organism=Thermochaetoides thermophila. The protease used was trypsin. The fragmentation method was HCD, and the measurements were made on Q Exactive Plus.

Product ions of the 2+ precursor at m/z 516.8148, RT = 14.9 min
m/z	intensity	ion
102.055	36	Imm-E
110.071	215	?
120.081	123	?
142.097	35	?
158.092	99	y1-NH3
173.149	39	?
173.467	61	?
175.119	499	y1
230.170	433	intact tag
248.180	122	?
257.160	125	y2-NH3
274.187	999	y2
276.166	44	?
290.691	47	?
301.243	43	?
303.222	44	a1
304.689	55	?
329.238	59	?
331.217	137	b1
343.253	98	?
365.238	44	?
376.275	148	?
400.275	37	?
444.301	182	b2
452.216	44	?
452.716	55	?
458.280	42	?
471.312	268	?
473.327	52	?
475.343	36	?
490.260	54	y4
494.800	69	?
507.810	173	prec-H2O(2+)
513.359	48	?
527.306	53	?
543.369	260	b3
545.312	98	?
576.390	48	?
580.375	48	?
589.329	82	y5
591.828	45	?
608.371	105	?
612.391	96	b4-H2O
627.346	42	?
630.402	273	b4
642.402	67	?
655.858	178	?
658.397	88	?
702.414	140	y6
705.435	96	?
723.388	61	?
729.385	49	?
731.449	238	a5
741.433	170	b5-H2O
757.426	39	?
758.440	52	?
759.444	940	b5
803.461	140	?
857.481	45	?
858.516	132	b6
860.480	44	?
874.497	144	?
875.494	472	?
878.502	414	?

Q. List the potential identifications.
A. (+229.16)-TLVSEVR, confident, 99%

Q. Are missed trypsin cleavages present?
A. No site was missed.

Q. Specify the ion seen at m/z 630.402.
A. m/z 630.402 is identified as b4, representing the first 4 residues (TLVS), charge 1+.

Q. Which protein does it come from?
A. Nuclease-like protein (CTHT_0061690, G0SFD8, Chaetomium thermophilum), residues 602 to 608.

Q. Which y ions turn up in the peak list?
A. y1, y2, y4, y5 and y6.